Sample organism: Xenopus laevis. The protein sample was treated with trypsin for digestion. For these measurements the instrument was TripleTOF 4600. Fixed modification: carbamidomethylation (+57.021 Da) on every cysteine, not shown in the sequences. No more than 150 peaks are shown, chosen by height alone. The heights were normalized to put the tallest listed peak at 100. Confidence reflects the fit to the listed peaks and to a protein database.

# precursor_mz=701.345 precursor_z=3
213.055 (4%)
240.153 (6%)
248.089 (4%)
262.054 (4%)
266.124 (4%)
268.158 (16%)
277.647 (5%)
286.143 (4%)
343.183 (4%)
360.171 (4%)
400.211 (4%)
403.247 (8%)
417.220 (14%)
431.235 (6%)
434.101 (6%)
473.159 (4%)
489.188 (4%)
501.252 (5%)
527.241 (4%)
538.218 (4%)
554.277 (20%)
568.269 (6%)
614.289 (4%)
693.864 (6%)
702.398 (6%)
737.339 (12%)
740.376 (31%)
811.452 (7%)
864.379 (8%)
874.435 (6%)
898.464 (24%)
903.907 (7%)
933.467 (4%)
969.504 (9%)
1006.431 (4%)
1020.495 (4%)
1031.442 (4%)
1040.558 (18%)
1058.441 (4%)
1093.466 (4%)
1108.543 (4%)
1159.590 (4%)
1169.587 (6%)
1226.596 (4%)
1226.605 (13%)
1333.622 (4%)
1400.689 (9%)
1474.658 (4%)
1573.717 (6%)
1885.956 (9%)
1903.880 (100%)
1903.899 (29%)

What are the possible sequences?
1. VVPGLYSCGEAASASVHGANR (confidence 0.99)

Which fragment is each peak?
417.220 -> y4+; 554.277 -> y5+; 277.647 -> y5++; 740.376 -> y7+; 898.464 -> y9+; 969.504 -> y10+; 1169.587 -> y12+; 1226.596 -> y13+; 737.339 -> y15++; 903.907 -> y18++; 1903.880 -> y19+; 933.467 -> b9+; 431.235 -> int. PGLY

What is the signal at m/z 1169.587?
m/z 1169.587 is due to y12+, that is, the last 12 residues (EAASASVHGANR), charge 1+.

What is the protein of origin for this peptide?
Succinate dehydrogenase [ubiquinone] flavoprotein subunit A, mitochondrial (sdha-a, Q6PA58), residues 434 to 454 (shared; other genes: 1).

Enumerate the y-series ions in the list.
y4, y5, y7, y9, y10, y12, y13, y15, y18 and y19.

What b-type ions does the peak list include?
b9.